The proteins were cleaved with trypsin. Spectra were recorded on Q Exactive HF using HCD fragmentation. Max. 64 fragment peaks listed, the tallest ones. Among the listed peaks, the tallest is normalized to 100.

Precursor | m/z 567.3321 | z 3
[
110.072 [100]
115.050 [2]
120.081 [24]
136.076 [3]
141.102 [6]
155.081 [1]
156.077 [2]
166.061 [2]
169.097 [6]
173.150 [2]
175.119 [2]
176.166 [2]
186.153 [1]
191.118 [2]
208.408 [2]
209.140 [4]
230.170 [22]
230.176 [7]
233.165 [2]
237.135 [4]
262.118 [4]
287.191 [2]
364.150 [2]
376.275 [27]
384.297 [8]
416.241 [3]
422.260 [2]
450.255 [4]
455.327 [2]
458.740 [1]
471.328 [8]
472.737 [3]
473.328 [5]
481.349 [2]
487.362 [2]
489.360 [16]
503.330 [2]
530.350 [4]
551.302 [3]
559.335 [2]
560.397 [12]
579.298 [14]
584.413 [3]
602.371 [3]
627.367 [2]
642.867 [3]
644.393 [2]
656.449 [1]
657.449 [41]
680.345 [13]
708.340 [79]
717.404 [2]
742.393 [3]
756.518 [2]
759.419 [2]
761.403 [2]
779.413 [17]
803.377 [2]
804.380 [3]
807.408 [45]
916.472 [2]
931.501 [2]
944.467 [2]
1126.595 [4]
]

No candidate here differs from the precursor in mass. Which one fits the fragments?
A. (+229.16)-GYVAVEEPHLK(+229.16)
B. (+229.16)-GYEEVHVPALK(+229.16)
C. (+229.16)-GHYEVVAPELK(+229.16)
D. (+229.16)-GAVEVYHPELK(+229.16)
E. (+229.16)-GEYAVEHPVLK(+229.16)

(+229.16)-GYEEVHVPALK(+229.16), listed as B.

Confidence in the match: 99%
Ion assignments: 376.275 y1+ +K(+229.16) | 489.360 y2+ +L | 560.397 y3+ +A | 657.449 y4+ +P | 756.518 y5+ +V | 287.191 b1+ +(+229.16)-G | 450.255 b2+ +Y | 579.298 b3+ +E | 708.340 b4+ +E | 807.408 b5+ +V | 944.467 b6+ +H | 472.737 b6++ | 422.260 a2+ | 551.302 a3+ | 680.345 a4+ | 779.413 a5+ | 916.472 a6+ | 141.102 PA-CO internal | 169.097 PA internal | 209.140 VH-CO internal | 237.135 VH internal | 110.072 imm(H) | 136.076 imm(Y) | 230.170 tag ion